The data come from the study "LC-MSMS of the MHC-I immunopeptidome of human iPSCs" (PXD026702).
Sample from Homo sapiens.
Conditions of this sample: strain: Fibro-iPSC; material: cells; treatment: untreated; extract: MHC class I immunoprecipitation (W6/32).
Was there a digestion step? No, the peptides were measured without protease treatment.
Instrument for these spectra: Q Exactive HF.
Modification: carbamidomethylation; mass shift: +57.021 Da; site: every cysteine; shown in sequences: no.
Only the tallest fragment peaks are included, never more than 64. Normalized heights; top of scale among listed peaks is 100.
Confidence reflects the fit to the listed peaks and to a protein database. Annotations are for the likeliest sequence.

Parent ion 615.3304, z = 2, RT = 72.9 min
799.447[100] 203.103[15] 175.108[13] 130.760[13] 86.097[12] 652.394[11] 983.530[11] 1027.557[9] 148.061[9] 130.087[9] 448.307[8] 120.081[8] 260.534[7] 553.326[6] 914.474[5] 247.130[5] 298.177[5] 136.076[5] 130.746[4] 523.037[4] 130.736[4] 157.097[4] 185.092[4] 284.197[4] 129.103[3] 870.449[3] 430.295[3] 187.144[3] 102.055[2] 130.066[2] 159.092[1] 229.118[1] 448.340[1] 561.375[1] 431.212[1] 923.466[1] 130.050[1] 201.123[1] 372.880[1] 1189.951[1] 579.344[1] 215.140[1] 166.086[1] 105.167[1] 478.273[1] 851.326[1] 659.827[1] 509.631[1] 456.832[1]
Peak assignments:
y1 +E 148.061
y2 +V 247.130
y6 799.447
y7 +D 914.474
y8 +I 1027.557
b2 +TT 203.103
b4 +ID 431.212
b7 +PRW 870.449
b8 +L 983.530
y1-H2O 130.050
y2-H2O 229.118
b2-H2O 185.092
b3-H2O 298.177
a2 175.108
internal-TI-CO 187.144
internal-TI 215.140
internal-PRWL 553.326
internal-PRWLV 652.394
imm L/I 86.097
imm E 102.055
imm W 159.092
Candidates:
* TTIDPRWLVE - 0.99
Mods: none | Elemental formula: C56H88N14O17 | Monoisotopic mass: 1228.6452 Da | Error: +0.9 ppm | Explained intensity: 70% | Bonds covered: 6 of 9 | From protein: ATP-dependent RNA helicase DHX8 (DHX8, Q14562) | Taxon: Homo sapiens | Observed mass: 1228.646 Da